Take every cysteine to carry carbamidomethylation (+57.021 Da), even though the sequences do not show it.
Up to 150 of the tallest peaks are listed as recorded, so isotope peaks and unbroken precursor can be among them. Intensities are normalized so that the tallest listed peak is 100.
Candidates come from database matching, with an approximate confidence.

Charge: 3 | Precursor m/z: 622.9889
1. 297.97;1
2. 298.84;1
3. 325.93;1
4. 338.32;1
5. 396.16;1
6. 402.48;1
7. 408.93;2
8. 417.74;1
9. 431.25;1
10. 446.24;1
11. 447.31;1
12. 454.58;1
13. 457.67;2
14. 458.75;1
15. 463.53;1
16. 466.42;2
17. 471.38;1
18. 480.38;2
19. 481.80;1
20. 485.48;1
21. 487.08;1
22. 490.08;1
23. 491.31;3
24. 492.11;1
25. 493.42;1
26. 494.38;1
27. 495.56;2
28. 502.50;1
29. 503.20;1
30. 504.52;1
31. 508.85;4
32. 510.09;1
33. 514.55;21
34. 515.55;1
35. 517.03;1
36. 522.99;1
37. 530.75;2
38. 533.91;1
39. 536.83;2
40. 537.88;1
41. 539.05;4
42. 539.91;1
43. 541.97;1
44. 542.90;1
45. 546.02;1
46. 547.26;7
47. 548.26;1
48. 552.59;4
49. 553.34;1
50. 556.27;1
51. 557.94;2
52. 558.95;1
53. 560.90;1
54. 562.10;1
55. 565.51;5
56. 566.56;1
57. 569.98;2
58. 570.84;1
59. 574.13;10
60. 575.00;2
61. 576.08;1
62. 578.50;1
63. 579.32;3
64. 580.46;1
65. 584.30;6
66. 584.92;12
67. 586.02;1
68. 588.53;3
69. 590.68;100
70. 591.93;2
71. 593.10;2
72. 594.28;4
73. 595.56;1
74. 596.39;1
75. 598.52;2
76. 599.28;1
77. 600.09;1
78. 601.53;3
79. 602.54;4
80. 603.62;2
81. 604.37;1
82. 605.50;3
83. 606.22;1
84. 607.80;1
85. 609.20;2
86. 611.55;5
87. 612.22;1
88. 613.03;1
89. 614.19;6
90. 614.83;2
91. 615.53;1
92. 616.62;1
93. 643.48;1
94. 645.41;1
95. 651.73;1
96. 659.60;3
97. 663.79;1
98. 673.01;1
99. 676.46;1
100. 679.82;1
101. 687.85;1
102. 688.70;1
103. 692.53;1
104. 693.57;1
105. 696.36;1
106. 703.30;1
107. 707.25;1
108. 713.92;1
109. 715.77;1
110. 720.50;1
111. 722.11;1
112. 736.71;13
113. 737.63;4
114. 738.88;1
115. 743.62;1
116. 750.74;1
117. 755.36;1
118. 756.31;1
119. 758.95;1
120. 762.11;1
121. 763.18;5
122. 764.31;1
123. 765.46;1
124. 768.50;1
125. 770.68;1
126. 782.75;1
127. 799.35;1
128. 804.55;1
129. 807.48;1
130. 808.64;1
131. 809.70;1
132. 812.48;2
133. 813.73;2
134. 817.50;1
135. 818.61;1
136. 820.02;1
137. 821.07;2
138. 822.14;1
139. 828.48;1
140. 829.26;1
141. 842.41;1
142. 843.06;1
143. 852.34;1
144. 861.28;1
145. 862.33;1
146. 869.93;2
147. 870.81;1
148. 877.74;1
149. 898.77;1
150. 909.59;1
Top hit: IDS[+79.9663]PGLKPASQQVYRK [0.99]
Chemical formula: C79H132N23O27P | Theoretical neutral mass: 1865.9401 Da | Error: +2.6 ppm | Matched intensity: 40% | Bonds covered: 3 of 15 | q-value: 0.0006 | Protein match: Zona occludens protein 1 (Tjp1, B9EHJ3) | Protein's organism: Mus musculus | Precursor neutral mass: 1865.945 Da | Stretches of unproven order: I1-S3, P4-G5, L6-A9, S10-K16
Marked peaks: precursor-H3PO4^3+ = 590.68, y14-H3PO4^3+ or b10-H2O^2+ = 514.55, y13^2+ = 736.71, y11^2+ = 659.60, b9^2+ = 480.38

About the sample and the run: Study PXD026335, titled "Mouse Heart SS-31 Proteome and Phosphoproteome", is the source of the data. The sample was prepared from Mus musculus. Conditions of this sample: material: heart; extract: phosphopeptide enrichment (Fe-IMAC); method: LTQ Orbitrap Velos, CID ion trap MS/MS. Proteins were subjected to digestion with trypsin. The fragmentation method was CID. Fragments were measured at unit resolution, so match them within 0.5 m/z.